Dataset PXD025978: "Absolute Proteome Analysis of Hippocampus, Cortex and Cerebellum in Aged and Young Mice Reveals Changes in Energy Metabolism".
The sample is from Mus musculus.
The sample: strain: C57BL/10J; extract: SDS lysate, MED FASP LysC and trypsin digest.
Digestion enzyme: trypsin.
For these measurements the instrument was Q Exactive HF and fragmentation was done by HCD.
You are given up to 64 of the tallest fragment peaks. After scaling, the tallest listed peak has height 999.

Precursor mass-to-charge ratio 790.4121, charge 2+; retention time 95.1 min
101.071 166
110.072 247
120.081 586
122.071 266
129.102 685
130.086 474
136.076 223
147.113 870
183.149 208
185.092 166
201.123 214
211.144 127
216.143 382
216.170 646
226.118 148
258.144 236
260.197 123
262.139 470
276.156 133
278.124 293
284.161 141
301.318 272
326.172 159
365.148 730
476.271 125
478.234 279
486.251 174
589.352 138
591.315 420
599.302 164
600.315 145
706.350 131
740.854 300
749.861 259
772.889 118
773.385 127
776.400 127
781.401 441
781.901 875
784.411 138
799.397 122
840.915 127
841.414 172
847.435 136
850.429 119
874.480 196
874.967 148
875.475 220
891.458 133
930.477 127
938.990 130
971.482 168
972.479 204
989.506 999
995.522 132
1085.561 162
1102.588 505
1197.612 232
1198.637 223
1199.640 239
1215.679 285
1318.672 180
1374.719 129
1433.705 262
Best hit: QTFERLVDIICDK 99%
Modified residues: none | Calculated mass: 1578.8076 Da | Protein match: Ras-related protein Rab-3C (Rab3c, P62823) | Neutral mass: 1578.810 Da
Interpreted peaks:
101.071	a1
120.081	imm. F
129.102	y1-H2O
130.086	y1-NH3
147.113	y1
262.139	y2
365.148	y3
478.234	y4
486.251	b8-H2O(2+)
591.315	y5
706.350	y6
781.401	precursor-H2O(2+)
781.901	precursor-NH3(2+)
874.480	b7
971.482	b8-H2O
972.479	b8-NH3
989.506	b8
1085.561	b9-NH3
1102.588	b9
1198.637	b10-NH3
1199.640	b10-NH3 M+1
1215.679	b10
1318.672	b11
1433.705	b12